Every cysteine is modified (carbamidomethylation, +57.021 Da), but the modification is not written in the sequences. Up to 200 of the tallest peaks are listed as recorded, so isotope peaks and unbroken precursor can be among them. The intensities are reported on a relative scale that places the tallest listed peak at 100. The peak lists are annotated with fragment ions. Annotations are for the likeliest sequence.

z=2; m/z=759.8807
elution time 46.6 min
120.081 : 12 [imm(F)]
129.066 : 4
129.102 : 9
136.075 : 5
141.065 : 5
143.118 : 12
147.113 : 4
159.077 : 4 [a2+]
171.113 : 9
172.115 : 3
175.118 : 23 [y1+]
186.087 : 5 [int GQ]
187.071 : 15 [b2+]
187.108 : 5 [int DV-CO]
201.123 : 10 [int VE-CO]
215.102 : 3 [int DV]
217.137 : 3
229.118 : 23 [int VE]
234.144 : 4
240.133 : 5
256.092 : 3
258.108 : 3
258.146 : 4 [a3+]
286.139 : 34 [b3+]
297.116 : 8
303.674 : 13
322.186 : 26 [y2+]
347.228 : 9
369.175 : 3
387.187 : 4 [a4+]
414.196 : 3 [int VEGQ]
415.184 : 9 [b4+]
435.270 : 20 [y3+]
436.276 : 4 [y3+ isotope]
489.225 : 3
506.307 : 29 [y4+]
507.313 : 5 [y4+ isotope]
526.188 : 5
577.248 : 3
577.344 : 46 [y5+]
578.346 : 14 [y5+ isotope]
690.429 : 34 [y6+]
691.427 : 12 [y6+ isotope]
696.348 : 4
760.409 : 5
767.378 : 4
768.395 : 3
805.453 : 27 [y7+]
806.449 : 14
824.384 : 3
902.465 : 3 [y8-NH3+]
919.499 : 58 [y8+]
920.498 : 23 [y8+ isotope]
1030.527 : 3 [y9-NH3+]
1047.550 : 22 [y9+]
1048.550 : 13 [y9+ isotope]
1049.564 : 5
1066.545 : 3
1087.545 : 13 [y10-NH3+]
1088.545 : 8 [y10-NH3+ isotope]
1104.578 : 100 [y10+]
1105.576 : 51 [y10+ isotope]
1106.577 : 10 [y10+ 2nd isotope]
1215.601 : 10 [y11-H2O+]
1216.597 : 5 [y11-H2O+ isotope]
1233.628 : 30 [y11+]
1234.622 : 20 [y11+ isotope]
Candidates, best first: {"ADVEGQNDIAALFR": "likely", "ADVEGQNDLAALFR": "long shot"}
These differ only by I and L, which have the same mass.

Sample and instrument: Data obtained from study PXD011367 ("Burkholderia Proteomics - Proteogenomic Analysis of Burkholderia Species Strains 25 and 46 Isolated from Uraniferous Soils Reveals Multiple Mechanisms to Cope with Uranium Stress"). The sample was sourced from Burkholderia sp. H5.7(2011). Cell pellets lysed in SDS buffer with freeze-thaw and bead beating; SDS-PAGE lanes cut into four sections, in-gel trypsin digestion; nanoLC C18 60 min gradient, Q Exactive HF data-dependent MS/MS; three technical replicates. Sample conditions: strain: SRS-46; genome: SAMN08567954; material: cells; treatment: untreated (no uranium); dose: 0 µM uranium; time: 1 day; medium: 4 M medium with 0.04% yeast extract. Digestion enzyme: trypsin.